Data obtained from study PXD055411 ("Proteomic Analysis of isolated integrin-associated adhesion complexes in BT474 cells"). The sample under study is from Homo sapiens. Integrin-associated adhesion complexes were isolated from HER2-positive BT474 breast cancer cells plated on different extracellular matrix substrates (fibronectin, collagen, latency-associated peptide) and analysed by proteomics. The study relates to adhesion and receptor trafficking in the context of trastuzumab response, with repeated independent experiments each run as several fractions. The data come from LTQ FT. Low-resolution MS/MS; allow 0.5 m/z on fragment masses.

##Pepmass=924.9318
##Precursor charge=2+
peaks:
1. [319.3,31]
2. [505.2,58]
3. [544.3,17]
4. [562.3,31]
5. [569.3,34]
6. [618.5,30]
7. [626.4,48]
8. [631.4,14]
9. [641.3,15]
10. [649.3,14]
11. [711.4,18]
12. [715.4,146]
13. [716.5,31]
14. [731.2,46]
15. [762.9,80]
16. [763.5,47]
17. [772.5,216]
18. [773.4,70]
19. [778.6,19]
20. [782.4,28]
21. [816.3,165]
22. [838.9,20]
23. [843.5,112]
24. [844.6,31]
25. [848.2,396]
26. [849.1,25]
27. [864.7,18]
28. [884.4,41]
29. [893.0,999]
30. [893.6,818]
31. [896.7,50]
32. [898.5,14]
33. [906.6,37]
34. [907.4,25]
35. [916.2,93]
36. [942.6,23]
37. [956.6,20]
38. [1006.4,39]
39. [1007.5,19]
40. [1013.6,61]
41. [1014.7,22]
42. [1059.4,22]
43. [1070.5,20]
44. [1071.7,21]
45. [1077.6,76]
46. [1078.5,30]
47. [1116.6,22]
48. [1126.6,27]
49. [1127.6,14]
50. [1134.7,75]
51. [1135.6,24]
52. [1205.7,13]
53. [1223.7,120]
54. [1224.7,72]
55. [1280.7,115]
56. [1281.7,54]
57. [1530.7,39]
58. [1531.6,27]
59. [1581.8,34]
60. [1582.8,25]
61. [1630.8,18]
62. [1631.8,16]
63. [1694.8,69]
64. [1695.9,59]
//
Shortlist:
1) GPP(ox)GPM(ox)GPP(ox)GLAGPP(ox)GESGR, 55%
2) GPP(ox)GPM(ox)GPP(ox)GLAGP(ox)PGESGR, 15%
3) GPP(ox)GP(ox)MGPP(ox)GLAGPP(ox)GESGR, 10%
4) GPP(ox)GPM(ox)GP(ox)PGLAGPP(ox)GESGR, 5%
These differ only in where the modification sits.
Taxon: Homo sapiens
What each peak is (best match): 893.6 b10, 848.2 y18²⁺, 772.5 y8, 715.4 y7, 1223.7 y13, 1280.7 y14, 843.5 y9, 916.2 precursor-H2O²⁺, 762.9 y16²⁺, 1077.6 b12, 1134.7 b13, 1224.7 y13 iso1, 773.4 y8 iso1, 1694.8 y18, 1013.6 y11, 1695.9 y18 iso1, 505.2 y5, 1281.7 y14 iso1, 896.7 y19²⁺, 626.4 b7, 1006.4 b11, 1530.7 b17, 569.3 b6, 1581.8 y17, 716.5 y7 iso1, 319.3 y3, 844.6 y9 iso1, 1078.5 b12 iso1, 618.5 y6, 782.4 y17-H2O²⁺, 1531.6 b17 iso1, 1126.6 y12, 1582.8 y17 iso1, 1135.6 b13 iso1, 1014.7 y11 iso1, 1116.6 b13-H2O, 838.9 y18-H2O²⁺, 956.6 y10, 1007.5 b11 iso1, 1127.6 y12 iso1, 1205.7 y13-H2O